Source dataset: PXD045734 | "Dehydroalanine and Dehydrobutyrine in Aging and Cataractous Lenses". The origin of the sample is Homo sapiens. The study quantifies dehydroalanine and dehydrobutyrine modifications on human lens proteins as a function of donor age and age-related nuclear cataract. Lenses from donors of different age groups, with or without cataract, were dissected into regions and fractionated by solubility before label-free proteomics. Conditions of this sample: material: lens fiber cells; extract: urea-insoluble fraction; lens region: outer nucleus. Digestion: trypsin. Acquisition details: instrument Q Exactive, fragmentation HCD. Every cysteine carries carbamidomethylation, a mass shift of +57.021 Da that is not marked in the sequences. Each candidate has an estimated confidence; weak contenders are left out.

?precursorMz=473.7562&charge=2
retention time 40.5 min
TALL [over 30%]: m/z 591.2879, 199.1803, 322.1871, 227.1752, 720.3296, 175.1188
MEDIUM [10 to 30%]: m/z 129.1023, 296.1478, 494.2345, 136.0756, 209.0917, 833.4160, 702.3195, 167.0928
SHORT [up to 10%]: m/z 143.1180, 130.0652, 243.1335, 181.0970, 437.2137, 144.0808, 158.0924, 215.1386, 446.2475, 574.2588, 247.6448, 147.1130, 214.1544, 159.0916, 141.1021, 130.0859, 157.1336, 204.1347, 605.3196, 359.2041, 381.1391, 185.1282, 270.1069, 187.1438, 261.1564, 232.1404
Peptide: LLEPGDFR (prob. 99%)
Modified residues: none
Molecular formula: C43H67N11O13
Theoretical neutral mass: 945.4920 Da
Intensity explained: 74%
Backbone bonds with an ion: 7 of 7
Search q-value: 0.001
Species: Homo sapiens
Peptide ends: one end was not made by the enzyme
Order not fixed by the main ion series: none
Fragment assignments:
158.0924,y1-NH3
175.1188,y1
199.1803,a2
215.1386,internal LE-CO
227.1752,b2
243.1335,internal LE
270.1069,internal PGD
296.1478,y5 2+
322.1871,y2
437.2137,y3
494.2345,y4
574.2588,y5-NH3
591.2879,y5
702.3195,y6-H2O
720.3296,y6
833.4160,y7